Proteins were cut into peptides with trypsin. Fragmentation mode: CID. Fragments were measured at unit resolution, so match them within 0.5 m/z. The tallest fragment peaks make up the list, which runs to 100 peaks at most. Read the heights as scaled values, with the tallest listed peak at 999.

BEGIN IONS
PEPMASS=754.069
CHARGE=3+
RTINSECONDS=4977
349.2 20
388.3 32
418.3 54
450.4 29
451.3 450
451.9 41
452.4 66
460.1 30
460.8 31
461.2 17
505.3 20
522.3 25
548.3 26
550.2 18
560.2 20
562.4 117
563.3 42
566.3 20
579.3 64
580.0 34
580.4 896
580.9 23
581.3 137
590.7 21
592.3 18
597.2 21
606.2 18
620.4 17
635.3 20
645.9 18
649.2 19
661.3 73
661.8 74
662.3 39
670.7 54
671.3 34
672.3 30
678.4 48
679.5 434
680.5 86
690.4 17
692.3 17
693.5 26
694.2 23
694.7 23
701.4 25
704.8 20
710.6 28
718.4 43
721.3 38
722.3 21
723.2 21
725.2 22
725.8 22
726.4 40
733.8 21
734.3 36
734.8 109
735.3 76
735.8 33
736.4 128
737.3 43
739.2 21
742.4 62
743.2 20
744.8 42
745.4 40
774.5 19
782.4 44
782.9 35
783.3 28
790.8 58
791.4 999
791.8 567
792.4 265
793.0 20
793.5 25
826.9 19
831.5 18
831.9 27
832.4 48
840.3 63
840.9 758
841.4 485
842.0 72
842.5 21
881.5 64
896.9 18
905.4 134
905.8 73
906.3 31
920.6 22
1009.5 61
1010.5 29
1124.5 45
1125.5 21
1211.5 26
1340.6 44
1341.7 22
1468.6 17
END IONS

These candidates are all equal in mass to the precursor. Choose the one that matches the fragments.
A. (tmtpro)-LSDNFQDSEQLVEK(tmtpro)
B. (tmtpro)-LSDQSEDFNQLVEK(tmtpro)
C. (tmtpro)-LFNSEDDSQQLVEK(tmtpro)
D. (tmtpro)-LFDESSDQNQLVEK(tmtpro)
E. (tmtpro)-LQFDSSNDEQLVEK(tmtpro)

Candidate A. b and y ions matched in the spectrum: 17 for A, 12 for B, 12 for C, 13 for D and 11 for E.

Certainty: confident, 99%
Peak annotations: y1 (451.3) | y2 (580.4) | y3 (679.5) | y5 (920.6) | b1 (418.3) | b2 (505.3) | b3 (620.4) | b5 (881.5) | b6 (1009.5) | b7 (1124.5) | b8 (1211.5) | b9 (1340.6) | b10^2 (734.8) | b11^2 (791.4) | b12^2 (840.9) | b13^2 (905.4) | y2-H2O (562.4) | y3 iso1 (680.5) | b6 iso1 (1010.5) | b7 iso1 (1125.5) | b9 iso1 (1341.7)